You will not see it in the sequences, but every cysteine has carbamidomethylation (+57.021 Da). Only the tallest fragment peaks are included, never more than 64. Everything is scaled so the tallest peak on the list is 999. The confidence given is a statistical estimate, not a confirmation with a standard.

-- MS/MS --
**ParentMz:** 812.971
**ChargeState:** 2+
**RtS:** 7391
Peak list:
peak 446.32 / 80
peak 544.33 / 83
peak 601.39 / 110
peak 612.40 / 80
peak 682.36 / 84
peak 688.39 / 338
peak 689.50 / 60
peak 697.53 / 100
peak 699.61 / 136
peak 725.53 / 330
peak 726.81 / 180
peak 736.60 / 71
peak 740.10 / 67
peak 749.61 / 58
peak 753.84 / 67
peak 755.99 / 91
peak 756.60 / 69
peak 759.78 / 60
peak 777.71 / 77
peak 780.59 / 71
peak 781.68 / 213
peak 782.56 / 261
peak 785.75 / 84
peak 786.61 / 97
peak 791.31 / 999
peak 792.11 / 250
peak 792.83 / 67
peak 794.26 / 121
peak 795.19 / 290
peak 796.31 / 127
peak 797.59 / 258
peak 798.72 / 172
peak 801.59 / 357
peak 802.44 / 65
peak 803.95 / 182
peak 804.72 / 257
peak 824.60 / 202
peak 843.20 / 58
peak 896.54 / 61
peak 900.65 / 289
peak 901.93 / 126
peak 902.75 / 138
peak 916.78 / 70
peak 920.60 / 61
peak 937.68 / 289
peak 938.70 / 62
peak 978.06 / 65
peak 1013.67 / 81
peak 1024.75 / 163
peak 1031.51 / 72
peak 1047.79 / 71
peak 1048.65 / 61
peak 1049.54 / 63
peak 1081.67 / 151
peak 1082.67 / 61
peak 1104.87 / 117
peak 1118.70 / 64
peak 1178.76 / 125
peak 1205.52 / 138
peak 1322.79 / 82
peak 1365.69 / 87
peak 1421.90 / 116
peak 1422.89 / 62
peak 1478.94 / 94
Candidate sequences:
- [Carbamyl]-ERGLLIVLSGPSGVGK 0.80
Fragment matches: y6 (544.33), y7 (601.39), b5 (612.40), y8 (688.39), y8 13C (689.50), a6 (697.53), b6 (725.53), y9 (801.59), y9 13C (802.44), precursor-H2O^2 (803.95), b7 (824.60), y10 (900.65), b8-NH3 (920.60), b8 (937.68), b8 13C (938.70), y11 (1013.67), b9 (1024.75), b10 (1081.67), b10 13C (1082.67), b11 (1178.76), b13 (1322.79), b14 (1421.90), b14 13C (1422.89), b15 (1478.94)

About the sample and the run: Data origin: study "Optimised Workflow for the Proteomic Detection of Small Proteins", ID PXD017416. Sample species: Bacillus subtilis subsp. subtilis str. 168. Experimental condition: strain: 168 trp+; material: cells; extract: Lys-C digest; method: LTQ Orbitrap Elite, CID. MS2 fragmentation method: CID. Low-resolution MS/MS; allow 0.5 m/z on fragment masses.